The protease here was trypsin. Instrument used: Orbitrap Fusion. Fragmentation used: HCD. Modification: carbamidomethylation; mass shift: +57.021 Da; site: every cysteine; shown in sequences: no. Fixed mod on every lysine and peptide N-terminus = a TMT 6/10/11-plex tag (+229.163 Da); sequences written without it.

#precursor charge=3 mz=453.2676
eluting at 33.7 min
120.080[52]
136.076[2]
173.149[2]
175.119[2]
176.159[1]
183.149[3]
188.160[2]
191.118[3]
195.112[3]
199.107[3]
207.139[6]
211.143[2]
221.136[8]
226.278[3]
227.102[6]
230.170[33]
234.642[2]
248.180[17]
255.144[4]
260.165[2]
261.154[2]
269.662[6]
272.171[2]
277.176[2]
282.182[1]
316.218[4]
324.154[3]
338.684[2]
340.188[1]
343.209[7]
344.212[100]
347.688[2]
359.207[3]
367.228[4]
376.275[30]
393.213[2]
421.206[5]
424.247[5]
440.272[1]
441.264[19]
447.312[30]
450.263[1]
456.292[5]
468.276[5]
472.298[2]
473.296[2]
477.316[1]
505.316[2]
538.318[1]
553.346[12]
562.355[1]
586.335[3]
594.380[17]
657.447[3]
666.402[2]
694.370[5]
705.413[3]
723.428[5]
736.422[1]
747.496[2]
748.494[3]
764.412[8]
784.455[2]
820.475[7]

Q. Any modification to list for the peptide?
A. No, there is none to report.

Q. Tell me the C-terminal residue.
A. K = lysine.

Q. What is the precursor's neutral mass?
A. Take the m/z, subtract 1.00728, multiply what remains by 3, and you get 1356.781 Da.

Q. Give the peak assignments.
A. 376.275 [y1]; 447.312 [y2]; 594.380 [y3]; 723.428 [y4]; 820.475 [y5]; 344.212 [b1]; 441.264 [b2]; 538.318 [b3]; 764.412 [b5]; 705.413 [y4-18]; 450.263 [y6-18^2]; 316.218 [a1]; 736.422 [a5]; 195.112 [internal PP]; 199.107 [internal PE-28]; 227.102 [internal PE]; 324.154 [internal PPE]; 421.206 [internal PPPE]; 120.080 [immonium F]; 230.170 [tag ion]

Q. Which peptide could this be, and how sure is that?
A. NPPPEFAK (99%)

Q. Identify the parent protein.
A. Importin subunit alpha-7 (KPNA6, O60684), residues 242 to 249.